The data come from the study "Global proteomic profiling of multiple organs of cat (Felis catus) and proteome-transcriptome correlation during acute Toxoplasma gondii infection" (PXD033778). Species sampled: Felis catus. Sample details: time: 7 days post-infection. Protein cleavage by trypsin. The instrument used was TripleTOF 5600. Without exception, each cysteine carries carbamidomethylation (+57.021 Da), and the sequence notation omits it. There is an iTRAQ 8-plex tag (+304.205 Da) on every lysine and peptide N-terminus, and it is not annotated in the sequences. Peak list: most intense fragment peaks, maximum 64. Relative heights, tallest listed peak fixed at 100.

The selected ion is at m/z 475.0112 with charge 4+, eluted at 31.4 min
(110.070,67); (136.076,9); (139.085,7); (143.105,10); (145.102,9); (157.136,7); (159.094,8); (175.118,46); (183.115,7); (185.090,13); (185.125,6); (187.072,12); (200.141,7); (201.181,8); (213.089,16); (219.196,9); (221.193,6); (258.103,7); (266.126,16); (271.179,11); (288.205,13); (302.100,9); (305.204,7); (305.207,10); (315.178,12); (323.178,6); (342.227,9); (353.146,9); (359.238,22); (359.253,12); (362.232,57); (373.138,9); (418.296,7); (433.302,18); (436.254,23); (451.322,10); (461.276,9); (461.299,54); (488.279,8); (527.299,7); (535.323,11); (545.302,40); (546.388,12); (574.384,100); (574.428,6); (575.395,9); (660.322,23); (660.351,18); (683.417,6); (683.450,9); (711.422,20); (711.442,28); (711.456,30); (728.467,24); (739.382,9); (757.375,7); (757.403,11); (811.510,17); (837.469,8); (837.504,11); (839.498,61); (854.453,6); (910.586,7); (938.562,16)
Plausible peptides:
1) GVLHQVMAPDGEALR (prob. 0.99)
Mods: only the fixed ones
Elemental formula: C75[13C]7H137N24[15N]O24S
Calculated monoisotopic mass: 1896.0194 Da
Precursor mass error: -2.0 ppm
Bond coverage: 13 of 14
Taxon: Felis catus
Neutral mass: 1896.016 Da
Labelled peaks:
imm(H): 110.07
y1: 175.12
internal HQ: 266.13
y2-17: 271.18
y2: 288.21
y3: 359.24
b1: 362.23
a2: 433.30
b6-17^2: 461.28
b2: 461.30
y4: 488.28
y5: 545.30
a3: 546.39
b3: 574.38
y6: 660.32
a4: 683.45
b4: 711.44
y7: 757.38
b5: 839.50
b6: 938.56